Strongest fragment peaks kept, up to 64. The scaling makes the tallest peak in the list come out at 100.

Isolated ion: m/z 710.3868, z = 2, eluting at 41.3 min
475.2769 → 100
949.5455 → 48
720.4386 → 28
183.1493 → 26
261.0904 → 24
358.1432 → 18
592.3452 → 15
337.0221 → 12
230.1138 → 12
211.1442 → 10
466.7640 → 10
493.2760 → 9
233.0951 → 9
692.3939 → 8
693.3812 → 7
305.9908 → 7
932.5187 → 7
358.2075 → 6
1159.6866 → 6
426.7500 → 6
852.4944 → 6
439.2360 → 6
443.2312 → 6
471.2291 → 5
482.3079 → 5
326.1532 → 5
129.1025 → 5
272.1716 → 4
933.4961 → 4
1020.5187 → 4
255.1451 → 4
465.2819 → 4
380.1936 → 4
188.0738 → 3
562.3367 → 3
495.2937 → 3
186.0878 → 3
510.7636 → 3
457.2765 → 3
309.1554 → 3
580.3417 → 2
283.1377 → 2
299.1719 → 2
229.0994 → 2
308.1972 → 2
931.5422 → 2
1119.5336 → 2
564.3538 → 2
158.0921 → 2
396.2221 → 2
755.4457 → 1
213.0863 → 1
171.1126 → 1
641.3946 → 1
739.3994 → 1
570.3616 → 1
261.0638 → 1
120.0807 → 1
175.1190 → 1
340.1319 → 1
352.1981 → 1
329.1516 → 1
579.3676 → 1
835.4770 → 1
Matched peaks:
  158.0921 int. NA-CO
  183.1493 int. PI-CO
  186.0878 int. NA
  211.1442 int. PI
  213.0863 y2-NH3
  230.1138 y2
  233.0951 a2
  261.0904 b2
  283.1377 int. PNA
  299.1719 int. NAL
  308.1972 int. PIP
  309.1554 int. PPN
  340.1319 b3-H2O
  358.1432 b3
  358.2075 y3
  380.1936 int. PPNA
  396.2221 int. PNAL
  426.7500 y8²⁺
  443.2312 a4
  457.2765 y4
  466.7640 y9-NH3²⁺
  471.2291 b4
  475.2769 y9²⁺
  493.2760 int. PPNAL
  495.2937 int. PNALV
  570.3616 y5
  580.3417 y11²⁺
  592.3452 int. PPNALV
  641.3946 y6
  755.4457 y7
  852.4944 y8
  932.5187 y9-NH3
  949.5455 y9
  1159.6866 y11
Possible peptides:
#1 MEPIPPNALVKPN | firm, 99%
Mods: none
Molecular formula: C64H106N16O18S
Error: -0.1 ppm
Explained intensity: 73%
Bond coverage: 10 of 12
Source protein: Protein FAM78B (FAM78B, Q5VT40)

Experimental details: Species of origin: Homo sapiens. Precursor fragmentation: HCD.